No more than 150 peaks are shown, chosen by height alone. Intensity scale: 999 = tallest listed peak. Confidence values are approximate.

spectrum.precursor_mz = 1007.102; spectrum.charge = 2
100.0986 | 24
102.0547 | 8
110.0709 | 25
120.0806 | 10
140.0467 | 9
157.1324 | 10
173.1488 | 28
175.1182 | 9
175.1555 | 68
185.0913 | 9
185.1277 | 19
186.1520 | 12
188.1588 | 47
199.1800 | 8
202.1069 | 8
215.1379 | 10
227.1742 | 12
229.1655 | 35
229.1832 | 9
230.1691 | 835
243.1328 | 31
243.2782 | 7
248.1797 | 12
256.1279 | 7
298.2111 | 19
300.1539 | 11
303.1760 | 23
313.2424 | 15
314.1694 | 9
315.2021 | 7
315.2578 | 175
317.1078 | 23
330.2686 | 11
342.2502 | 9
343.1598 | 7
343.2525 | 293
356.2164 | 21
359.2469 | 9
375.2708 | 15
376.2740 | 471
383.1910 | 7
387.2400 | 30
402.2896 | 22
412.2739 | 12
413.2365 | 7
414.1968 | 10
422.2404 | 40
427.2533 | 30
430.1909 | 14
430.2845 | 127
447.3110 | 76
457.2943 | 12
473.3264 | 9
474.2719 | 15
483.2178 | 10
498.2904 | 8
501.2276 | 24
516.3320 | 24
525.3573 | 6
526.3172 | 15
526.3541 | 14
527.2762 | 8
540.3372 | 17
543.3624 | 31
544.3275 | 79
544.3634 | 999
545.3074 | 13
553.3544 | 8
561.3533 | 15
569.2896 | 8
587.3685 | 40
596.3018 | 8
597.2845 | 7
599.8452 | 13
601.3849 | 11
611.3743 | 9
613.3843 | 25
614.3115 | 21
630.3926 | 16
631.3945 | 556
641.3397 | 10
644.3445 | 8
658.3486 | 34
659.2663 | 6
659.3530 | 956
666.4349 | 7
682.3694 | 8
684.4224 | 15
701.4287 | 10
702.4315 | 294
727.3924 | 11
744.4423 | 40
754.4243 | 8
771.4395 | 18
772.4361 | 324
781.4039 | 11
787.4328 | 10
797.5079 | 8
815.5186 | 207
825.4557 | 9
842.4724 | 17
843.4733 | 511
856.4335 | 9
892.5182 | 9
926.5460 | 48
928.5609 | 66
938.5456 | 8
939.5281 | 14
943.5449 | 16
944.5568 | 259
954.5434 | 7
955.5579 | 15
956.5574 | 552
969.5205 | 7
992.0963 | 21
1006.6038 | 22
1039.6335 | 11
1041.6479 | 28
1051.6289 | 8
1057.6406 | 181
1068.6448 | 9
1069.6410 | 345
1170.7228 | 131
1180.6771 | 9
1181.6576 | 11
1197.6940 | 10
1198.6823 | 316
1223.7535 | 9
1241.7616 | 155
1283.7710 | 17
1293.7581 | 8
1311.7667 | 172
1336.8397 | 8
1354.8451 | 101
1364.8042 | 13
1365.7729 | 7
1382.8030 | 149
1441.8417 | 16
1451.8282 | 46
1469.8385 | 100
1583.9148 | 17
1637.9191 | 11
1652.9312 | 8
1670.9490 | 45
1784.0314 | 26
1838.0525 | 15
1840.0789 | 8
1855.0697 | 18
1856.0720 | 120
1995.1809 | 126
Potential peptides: {"(+229.16)-LSNDIALIELASPAK(+229.16)": "very strong, 99%"}
Calculated mass: 2012.1923 Da; Matched intensity: 87%; Bonds covered: 14 of 14; Measured neutral mass: 2012.189 Da; Order not shown by the fragments: none
Ions assigned: 102.0547: E immonium | 157.1324: int IA-CO | 185.0913: int SP | 185.1277: int IA | 199.1800: int LI-CO | 215.1379: int IE-CO | 227.1742: int LI | 230.1691: whole tag | 243.1328: int IE | 256.1279: int ASP | 298.2111: int IAL | 300.1539: int DIA | 314.1694: int ELA | 315.2578: a1 | 317.1078: int SND | 343.1598: int NDI | 343.2525: b1 | 356.2164: int LIE | 359.2469: y1-NH3 | 376.2740: y1 | 402.2896: a2 | 412.2739: b2-H2O | 413.2365: int DIAL | 414.1968: int NDIA | 427.2533: int ALIE | 430.1909: int SNDI | 430.2845: b2 | 447.3110: y2 | 516.3320: a3 | 526.3172: b3-H2O | 526.3541: y3-H2O | 544.3275: b3 | 544.3634: y3 | 613.3843: y4-H2O | 631.3945: y4 | 641.3397: b4-H2O | 659.3530: b4 | 684.4224: y5-H2O | 702.4315: y5 | 744.4423: a5 | 754.4243: b5-H2O | 772.4361: b5 | 797.5079: y6-H2O | 815.5186: y6 | 825.4557: b6-H2O | 843.4733: b6 | 926.5460: y7-H2O | 928.5609: a7 | 938.5456: b7-H2O | 939.5281: b7-NH3 | 944.5568: y7 | 956.5574: b7 | 1039.6335: y8-H2O | 1041.6479: a8 | 1051.6289: b8-H2O | 1057.6406: y8 | 1069.6410: b8 | 1170.7228: y9 | 1180.6771: b9-H2O | 1181.6576: b9-NH3 | 1198.6823: b9 | 1223.7535: y10-H2O | 1241.7616: y10 | 1283.7710: a10 | 1293.7581: b10-H2O | 1311.7667: b10 | 1336.8397: y11-H2O | 1354.8451: y11 | 1364.8042: b11-H2O | 1365.7729: b11-NH3 | 1382.8030: b11 | 1441.8417: a12 | 1451.8282: b12-H2O | 1469.8385: b12 | 1583.9148: y13 | 1637.9191: b14 | 1652.9312: y14-H2O | 1670.9490: y14

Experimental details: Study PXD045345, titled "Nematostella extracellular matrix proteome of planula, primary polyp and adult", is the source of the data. This one is from Nematostella vectensis. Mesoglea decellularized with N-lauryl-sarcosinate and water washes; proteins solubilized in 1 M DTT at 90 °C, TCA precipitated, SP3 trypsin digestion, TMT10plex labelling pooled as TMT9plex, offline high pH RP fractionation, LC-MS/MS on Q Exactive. Conditions of this sample: material: decellularized mesoglea (extracellular matrix). Protease for the digest: trypsin. Acquisition was done on Q Exactive.